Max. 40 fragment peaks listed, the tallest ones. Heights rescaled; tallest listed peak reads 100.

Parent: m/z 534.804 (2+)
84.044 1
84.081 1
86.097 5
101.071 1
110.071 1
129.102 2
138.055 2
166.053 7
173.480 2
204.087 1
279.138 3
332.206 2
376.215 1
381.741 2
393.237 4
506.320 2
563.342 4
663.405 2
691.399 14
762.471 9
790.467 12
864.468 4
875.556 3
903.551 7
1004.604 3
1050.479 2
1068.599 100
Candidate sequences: {"RVHIGQVIM(+15.99)": "99%"}
Monoisotopic mass: 1067.5910 Da
Backbone bonds with an ion: 6 of 8
Observed mass: 1067.593 Da
Order not fixed by the main ion series: R1-H3
Peaks accounted for: {"84.044": "immonium Q-NH3", "86.097": "immonium L/I", "101.071": "immonium Q", "110.071": "immonium H", "166.053": "y1", "279.138": "y2", "393.237": "b3", "506.320": "b4", "563.342": "b5", "663.405": "a6", "691.399": "b6", "762.471": "a7", "790.467": "b7", "875.556": "a8", "903.551": "b8", "1068.599": "prec"}

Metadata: In terms of species, the sample is from Homo sapiens. Conditions of this sample: run type: fraction series; strain: SK-N-MC expressing HLA-A*02:01; material: cells; health: Ewing sarcoma; treatment: untreated; extract: HLA class I peptides (bb7.2 immunoprecipitation); fraction: 2. Protease treatment was omitted before the peptides were measured. Instrument of acquisition: Orbitrap Fusion.